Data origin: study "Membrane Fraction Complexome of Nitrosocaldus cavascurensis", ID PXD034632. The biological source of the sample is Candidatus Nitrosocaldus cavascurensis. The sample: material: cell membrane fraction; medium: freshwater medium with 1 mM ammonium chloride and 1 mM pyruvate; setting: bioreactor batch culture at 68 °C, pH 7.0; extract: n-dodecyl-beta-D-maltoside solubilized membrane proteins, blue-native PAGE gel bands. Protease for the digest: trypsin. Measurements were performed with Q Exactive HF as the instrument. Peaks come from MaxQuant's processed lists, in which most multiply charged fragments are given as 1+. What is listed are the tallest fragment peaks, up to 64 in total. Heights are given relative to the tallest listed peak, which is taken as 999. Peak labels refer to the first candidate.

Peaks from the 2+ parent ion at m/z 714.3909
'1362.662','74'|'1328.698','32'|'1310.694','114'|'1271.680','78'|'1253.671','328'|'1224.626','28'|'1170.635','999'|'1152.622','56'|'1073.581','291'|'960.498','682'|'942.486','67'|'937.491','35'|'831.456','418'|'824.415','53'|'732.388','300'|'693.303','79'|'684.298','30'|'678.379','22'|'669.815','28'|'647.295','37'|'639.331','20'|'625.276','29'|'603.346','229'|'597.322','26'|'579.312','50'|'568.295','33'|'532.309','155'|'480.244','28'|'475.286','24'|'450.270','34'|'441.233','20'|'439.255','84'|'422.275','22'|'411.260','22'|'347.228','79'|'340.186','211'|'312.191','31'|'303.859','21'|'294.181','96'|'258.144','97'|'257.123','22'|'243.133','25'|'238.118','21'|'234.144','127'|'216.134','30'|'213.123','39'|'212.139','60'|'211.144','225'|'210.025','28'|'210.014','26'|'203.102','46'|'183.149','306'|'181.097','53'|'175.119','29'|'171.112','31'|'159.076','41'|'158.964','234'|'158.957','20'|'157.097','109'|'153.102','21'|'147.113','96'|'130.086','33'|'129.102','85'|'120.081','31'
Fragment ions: 147.113 = y1; 234.144 = y2; 347.228 = y3; 475.286 = y4; 532.309 = y5; 603.346 = y6; 732.388 = y7; 831.456 = y8; 960.498 = y9; 1073.581 = y10; 1170.635 = y11; 1271.680 = y12; 1328.698 = y13; 157.097 = b2; 258.144 = b3; 597.322 = b6; 130.086 = y1-NH3; 216.134 = y2-H2O; 942.486 = y9-H2O; 1152.622 = y11-H2O; 1253.671 = y12-H2O; 1310.694 = y13-H2O; 450.270 = b5-H2O; 579.312 = b6-H2O; 678.379 = b7-H2O; 129.102 = a2; 159.076 = int. GT; 183.149 = int. PL-CO; 211.144 = int. PL; 243.133 = int. LE; 257.123 = int. AGQ; 294.181 = int. TPL-H2O; 312.191 = int. TPL; 340.186 = int. PLE; 439.255 = int. PLEV; 441.233 = int. TPLE; 568.295 = int. PLEVE; 639.331 = int. PLEVEA
Proposed sequence: VGTPLEVEAGQLSK (confident)
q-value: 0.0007
Source protein: Peptidase (NCAV_1581, A0A2K5ASW6)
Position in protein: 316-329
Taxon: Candidatus Nitrosocaldus
Precursor neutral mass: 1426.767 Da
Peptide ends: one end was not made by the enzyme
Stretches of unproven order: none